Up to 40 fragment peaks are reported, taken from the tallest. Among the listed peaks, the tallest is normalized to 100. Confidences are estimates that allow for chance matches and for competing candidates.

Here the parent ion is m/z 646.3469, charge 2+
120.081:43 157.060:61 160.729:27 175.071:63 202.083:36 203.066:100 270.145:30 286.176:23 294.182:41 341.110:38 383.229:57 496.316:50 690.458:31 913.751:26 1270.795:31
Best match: SDSNPTALLVFK (prob. 90%)
PTMs: none | Precursor mass error: -2.1 ppm | Intensity explained: 72% | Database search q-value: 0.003 | Residues the ladder does not order: S1-D2, S3-T6, A7-V10, F11-K12
Assignments:
| m/z | ion |
|---|---|
| 294.182 | y2 |
| 690.458 | y6 |
| 203.066 | b2 |
| 175.071 | a2 |
| 202.083 | internal-SN |
| 270.145 | internal-PTA |
| 286.176 | internal-TAL |
| 383.229 | internal-PTAL |
| 496.316 | internal-PTALL |
| 120.081 | imm(F) |

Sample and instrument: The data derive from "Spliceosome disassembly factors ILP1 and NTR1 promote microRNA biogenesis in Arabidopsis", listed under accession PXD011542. The sample was taken from Arabidopsis thaliana. Conditions of this sample: material: flowers; genotype: ILP1-GFP transgenic; treatment: pull-down with ILP1-GFP bait; extract: GFP-Trap immunoprecipitate. The peptides result from digestion with trypsin. Instrument and fragmentation method: LTQ Orbitrap Elite, HCD.